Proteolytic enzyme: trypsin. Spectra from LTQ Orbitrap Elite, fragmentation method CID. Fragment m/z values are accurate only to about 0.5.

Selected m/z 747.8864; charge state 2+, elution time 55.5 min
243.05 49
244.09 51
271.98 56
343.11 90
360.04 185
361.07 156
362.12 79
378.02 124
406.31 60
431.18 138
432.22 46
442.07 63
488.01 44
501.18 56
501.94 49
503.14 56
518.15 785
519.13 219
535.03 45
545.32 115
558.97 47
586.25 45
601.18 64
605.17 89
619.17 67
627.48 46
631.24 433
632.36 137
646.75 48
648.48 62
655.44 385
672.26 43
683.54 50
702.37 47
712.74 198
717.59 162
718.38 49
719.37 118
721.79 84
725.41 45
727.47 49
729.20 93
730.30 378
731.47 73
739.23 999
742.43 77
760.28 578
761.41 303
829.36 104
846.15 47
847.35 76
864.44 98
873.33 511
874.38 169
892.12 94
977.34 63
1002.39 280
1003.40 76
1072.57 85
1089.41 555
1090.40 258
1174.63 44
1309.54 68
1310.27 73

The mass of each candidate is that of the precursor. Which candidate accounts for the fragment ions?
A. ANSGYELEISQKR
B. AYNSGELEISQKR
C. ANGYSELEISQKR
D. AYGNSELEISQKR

C
b and y ions matched: 12 for A, 10 for B, 16 for C and 13 for D.

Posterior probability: 99%
Identified fragments: y3 = 431.18; y4 = 518.15; y5 = 631.24; y6 = 760.28; y7 = 873.33; y8 = 1002.39; y9 = 1089.41; y9(2+) = 545.32; y11 = 1309.54; y11(2+) = 655.44; y12(2+) = 712.74; b3 = 243.05; b9 = 977.34; y4-NH3 = 501.18; y6-H2O = 742.43; b6-NH3 = 605.17; b8-H2O = 846.15; b8-NH3 = 847.35; a4 = 378.02; y3+i = 432.22; y4+i = 519.13; y5+i = 632.36; y6+i = 761.41; y7+i = 874.38; y8+i = 1003.40; y9+i = 1090.40